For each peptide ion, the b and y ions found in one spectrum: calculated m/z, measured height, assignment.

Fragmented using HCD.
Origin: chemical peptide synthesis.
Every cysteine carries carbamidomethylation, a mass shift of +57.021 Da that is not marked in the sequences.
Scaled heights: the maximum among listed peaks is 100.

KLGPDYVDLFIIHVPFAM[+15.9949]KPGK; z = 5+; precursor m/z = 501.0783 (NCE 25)
147.113 (3.0) y_1
242.186 (3.7) b_2
299.208 (6.3) b_3
301.187 (6.0) y_3
324.181 (5.7) y_6++
337.679 (3.2) b_6++
376.539 (3.7) y_10+++
414.234 (8.0) y_11+++
444.727 (6.6) b_8++
446.241 (20.6) y_8++
451.929 (7.6) y_12+++
495.776 (7.0) y_9++
500.951 (81.1) y_13+++
511.287 (53.6) b_5
538.646 (18.7) y_14+++
564.305 (14.0) y_10++
576.317 (4.7) y_5
576.988 (31.6) y_15+++
610.011 (6.7) y_16+++
620.847 (41.7) y_11++
647.354 (9.0) y_6
674.351 (100.0) b_6
677.389 (47.4) y_12++
750.923 (92.1) y_13++
773.419 (3.8) b_7
807.465 (9.0) y_14++
864.979 (13.2) y_15++
888.446 (10.9) b_8
891.476 (29.7) y_8
990.544 (6.0) y_9

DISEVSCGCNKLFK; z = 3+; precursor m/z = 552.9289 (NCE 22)
147.113 (2.1) y_1
204.136 (0.3) y_3++
229.118 (11.9) b_2
294.181 (0.8) y_2
316.150 (1.4) b_3
445.193 (0.8) b_4
513.747 (1.4) y_8++
557.263 (5.7) y_9++
606.797 (8.4) y_10++
671.318 (7.4) y_11++
714.834 (100.0) y_12++
771.376 (2.1) y_13++
866.455 (0.4) y_7
1113.518 (0.6) y_9

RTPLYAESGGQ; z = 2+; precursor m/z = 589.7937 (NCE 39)
147.076 (100.0) y_1
204.098 (51.3) y_2
258.156 (15.7) b_2
261.119 (16.7) y_3
316.182 (2.6) b_5++
348.151 (14.8) y_4
351.700 (3.4) b_6++
355.209 (1.2) b_3
416.222 (0.8) b_7++
468.293 (31.8) b_4
477.194 (2.1) y_5
548.231 (2.3) y_6
631.356 (41.5) b_5
702.393 (26.3) b_6
711.294 (0.4) y_7
831.436 (27.6) b_7
918.468 (6.8) b_8
975.489 (11.4) b_9
1032.511 (12.3) b_10

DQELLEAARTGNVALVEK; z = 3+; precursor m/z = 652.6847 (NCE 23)
147.113 (1.0) y_1
244.093 (39.5) b_2
276.155 (1.7) y_2
373.135 (29.7) b_3
375.224 (1.0) y_3
486.219 (16.5) b_4
488.308 (0.5) y_4
513.764 (2.5) b_9++
543.817 (5.6) y_10++
559.345 (2.7) y_5
564.288 (1.3) b_10++
579.336 (11.0) y_11++
592.799 (0.4) b_11++
599.304 (7.1) b_5
614.854 (22.1) y_12++
649.820 (1.1) b_12++
658.413 (0.5) y_6
679.375 (54.2) y_13++
699.355 (1.8) b_13++
728.346 (2.9) b_6
734.873 (1.3) b_14++
735.917 (77.2) y_14++
772.456 (1.4) y_7
792.459 (57.4) y_15++
799.383 (1.9) b_7
829.478 (1.3) y_8
840.949 (0.5) b_16++
856.981 (100.0) y_16++
870.420 (1.0) b_8
930.525 (2.2) y_9